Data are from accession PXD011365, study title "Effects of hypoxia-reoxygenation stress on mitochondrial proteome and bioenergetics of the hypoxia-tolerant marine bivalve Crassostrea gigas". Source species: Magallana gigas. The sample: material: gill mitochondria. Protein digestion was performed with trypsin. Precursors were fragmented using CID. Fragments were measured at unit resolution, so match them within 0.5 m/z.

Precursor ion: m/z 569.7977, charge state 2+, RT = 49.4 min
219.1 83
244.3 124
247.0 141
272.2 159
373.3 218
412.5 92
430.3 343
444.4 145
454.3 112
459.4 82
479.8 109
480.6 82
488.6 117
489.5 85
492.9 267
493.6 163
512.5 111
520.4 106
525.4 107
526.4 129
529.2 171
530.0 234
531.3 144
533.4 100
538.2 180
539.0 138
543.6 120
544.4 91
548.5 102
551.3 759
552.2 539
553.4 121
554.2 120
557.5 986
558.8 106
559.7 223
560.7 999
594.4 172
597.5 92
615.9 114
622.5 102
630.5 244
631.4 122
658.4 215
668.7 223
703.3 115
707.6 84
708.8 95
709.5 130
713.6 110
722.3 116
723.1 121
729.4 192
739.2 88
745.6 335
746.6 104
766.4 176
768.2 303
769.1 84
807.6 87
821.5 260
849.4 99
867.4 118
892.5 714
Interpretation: VFAYDLGTPR, probability 0.99
Calculated monoisotopic mass: 1137.5819 Da
Share of listed intensity explained: 29%
Backbone bonds with an ion: 7 of 9
Interpreted peaks: a2 at 219.1, y2 at 272.2, y3 at 373.3, y4 at 430.3, y9^2+ at 520.4, y5-H2O at 525.4, precursor-H2O^2+ at 560.7, y6 at 658.4, b6 at 709.5, b7 at 766.4, y7 at 821.5, b8 at 867.4, y8 at 892.5